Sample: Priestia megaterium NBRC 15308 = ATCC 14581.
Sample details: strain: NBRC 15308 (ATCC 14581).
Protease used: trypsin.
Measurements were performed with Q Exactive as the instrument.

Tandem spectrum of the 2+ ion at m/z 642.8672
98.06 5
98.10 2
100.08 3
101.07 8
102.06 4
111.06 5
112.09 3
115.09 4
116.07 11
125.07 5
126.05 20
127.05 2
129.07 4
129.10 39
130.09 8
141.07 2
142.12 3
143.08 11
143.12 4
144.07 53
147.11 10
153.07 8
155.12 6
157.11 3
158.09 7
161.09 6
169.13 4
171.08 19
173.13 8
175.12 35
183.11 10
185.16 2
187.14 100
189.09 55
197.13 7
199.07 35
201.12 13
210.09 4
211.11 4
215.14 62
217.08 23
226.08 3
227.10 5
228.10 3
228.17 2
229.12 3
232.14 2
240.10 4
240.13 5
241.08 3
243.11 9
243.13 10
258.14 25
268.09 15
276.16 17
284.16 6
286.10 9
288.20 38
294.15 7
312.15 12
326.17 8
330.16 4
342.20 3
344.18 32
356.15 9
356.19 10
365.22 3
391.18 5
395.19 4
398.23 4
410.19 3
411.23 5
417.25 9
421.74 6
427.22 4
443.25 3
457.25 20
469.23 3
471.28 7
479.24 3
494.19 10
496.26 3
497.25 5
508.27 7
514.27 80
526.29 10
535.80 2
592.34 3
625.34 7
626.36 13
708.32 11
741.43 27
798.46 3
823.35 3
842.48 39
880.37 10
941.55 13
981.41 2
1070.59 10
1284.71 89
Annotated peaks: y1 at 175.12, y2 at 232.14, y5 at 457.25, y6 at 514.27, y8 at 741.43, y9 at 842.48, y9^2+ at 421.74, y10 at 941.55, y10^2+ at 471.28, y11 at 1070.59, y11^2+ at 535.80, y12^2+ at 592.34, b2 at 215.14, b3 at 344.18, b4 at 443.25, y1-18 at 157.11, y1-17 at 158.09, y6-17 at 497.25, y7-17 at 625.34, b2-18 at 197.13, b3-18 at 326.17, b5-18 at 526.29, a2 at 187.14, EVT-18 internal at 312.15, EVT internal at 330.16, LEV internal at 342.20, Imm-E at 102.06, Imm-R-17 at 112.09
Best match: TLEVTVKGPGAGR
Estimated confidence: confident
Modifications: none | Precursor error: +0.1 ppm | Intensity explained: 40% | Bond coverage: 9 of 12 | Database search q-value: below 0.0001 | Protein: Small ribosomal subunit protein uS11 (rpsK, A0A0B6ASZ0) | Protein positions: 81-93 | Measured neutral mass: 1283.720 Da
Likely also present: DTSTGDTLCDEK, charge 2, m/z 642.77; its peaks: y1 at 147.11, b2 at 217.08, y2 at 276.16, y3 at 391.18, y4 at 494.19, y6 at 708.32, y7 at 823.35, y8 at 880.37, y9 at 981.41